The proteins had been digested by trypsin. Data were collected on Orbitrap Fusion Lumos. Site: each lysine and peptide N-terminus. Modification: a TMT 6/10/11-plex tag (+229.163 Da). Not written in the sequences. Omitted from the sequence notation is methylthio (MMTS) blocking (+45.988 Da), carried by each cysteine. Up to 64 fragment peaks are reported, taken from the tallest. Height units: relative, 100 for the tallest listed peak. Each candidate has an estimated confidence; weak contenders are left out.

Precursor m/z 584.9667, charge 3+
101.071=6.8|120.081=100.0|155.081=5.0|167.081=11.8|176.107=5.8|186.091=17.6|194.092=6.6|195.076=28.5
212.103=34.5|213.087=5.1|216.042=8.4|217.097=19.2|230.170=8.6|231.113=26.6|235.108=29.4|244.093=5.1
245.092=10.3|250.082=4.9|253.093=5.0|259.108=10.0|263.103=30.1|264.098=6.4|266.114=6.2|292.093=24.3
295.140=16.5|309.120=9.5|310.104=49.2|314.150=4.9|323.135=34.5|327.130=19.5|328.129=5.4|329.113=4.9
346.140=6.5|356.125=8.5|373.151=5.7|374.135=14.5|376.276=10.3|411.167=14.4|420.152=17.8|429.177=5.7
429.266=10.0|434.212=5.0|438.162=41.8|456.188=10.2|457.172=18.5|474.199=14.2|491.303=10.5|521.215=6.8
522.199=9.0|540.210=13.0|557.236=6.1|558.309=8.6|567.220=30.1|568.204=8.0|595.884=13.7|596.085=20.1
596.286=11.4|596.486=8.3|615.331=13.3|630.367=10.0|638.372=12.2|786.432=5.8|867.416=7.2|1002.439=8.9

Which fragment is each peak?
y1 376.276, y2 491.303, y3 638.372, b4 630.367, b6 1002.439, imm F 120.081, imm Y(ph) 216.042, tag ion 230.170

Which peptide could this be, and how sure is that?
SELAY[Phospho]EIFDK - high

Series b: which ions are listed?
b4 and b6.